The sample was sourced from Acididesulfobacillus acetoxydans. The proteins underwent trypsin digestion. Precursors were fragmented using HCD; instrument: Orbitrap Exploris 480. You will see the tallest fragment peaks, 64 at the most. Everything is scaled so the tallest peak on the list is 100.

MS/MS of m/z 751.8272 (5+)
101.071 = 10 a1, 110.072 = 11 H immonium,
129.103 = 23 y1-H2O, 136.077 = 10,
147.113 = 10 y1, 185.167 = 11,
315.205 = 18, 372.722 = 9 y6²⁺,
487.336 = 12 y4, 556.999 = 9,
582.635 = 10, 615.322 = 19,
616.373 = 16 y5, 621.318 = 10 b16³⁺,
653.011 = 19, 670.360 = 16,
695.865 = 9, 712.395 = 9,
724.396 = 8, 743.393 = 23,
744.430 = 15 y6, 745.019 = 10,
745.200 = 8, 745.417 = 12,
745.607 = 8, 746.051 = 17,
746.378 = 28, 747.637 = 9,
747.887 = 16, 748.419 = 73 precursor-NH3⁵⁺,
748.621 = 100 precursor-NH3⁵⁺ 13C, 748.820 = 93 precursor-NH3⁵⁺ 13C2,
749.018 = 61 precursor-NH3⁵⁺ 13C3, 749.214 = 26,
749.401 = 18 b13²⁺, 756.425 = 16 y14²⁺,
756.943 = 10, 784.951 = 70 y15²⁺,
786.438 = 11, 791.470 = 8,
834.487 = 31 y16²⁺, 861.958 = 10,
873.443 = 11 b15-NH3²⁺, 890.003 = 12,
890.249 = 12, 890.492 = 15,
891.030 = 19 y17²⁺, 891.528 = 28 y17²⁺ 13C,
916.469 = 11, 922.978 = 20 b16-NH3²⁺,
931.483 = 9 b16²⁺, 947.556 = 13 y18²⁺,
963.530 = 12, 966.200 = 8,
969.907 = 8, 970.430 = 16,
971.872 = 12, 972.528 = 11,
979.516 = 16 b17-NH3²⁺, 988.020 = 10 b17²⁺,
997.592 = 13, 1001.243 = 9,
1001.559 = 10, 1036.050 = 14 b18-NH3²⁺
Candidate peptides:
- QALQDAKLSWQDIHQVILVGGSTRVPAVQEAIRK: 0.90
Modifications: none | Chemical formula: C166H276N50O49 | Calculated mass: 3754.0642 Da | Mass error: +9.4 ppm | Intensity explained: 60% | Backbone bonds with an ion: 10 of 33 | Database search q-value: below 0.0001 | Organism: Acididesulfobacillus acetoxydans | Order not shown by the fragments: Q1-I13, H14-V16, G21-V28, A31-R33